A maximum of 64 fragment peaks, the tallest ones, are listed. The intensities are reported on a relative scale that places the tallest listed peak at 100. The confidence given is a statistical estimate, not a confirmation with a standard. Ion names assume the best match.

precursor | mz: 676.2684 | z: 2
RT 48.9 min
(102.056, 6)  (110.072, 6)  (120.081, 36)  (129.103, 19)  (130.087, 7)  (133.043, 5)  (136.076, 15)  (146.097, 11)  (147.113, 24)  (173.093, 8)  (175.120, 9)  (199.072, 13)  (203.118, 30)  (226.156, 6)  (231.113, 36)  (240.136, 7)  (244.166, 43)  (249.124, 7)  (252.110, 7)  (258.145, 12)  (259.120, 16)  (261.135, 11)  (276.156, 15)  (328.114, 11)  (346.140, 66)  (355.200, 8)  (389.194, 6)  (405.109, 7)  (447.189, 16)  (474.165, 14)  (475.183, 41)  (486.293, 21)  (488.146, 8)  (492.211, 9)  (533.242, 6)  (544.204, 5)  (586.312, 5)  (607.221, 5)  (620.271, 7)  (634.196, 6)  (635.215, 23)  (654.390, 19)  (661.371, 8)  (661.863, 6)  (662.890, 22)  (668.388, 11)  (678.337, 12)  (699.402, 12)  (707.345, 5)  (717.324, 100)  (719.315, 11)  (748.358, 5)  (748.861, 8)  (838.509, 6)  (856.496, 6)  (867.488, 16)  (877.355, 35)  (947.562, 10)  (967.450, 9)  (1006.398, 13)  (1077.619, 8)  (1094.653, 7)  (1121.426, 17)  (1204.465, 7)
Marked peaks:
y(1) +K: 147.11
y(2) +P: 244.17
y(4) +C(cam)E: 533.24
y(5) +S: 620.27
y(6) +P: 717.32
y(7) +C(cam): 877.36
y(8) +E: 1006.40
y(9) +D: 1121.43
b(2) +(+26)-FG: 231.11
b(3) +D: 346.14
b(4) +E: 475.18
b(5) +C(cam): 635.22
y(1)-H2O: 129.10
y(1)-NH3: 130.09
y(2)-H2O: 226.16
y(3)-H2O: 355.20
a(1): 146.10
a(2): 203.12
a(4): 447.19
a(5): 607.22
internal-DEC(cam): 405.11
internal-EC(cam)PS: 474.17
imm. E: 102.06
imm. F: 120.08
imm. C(cam): 133.04
What it could be:
#1 (+26)-FGDEC(cam)PSC(cam)EPK	85%
PTMs: an acetaldehyde adduct on the N-terminus, carbamidomethylation on C5 and carbamidomethylation on C8 | Theoretical neutral mass: 1350.5220 Da | Error: +0.2 ppm | Intensity explained: 60% | Bond coverage: 8 of 10 | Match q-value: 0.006 | Stretches of unproven order: F1-G2, C8-E9

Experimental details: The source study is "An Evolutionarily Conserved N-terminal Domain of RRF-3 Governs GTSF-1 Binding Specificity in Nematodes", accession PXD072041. The study's record names Caenorhabditis briggsae and Pristionchus pacificus. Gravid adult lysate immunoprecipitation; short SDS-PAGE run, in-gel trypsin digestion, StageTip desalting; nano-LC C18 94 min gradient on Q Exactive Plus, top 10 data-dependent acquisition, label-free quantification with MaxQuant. Conditions of this sample: material: whole animals (gravid adults); genotype: wild type; treatment: IgG control (rabbit IgG); time: adult; extract: immunoprecipitation. The proteins had been digested by trypsin. Precursors were fragmented using HCD; instrument: Q Exactive Plus.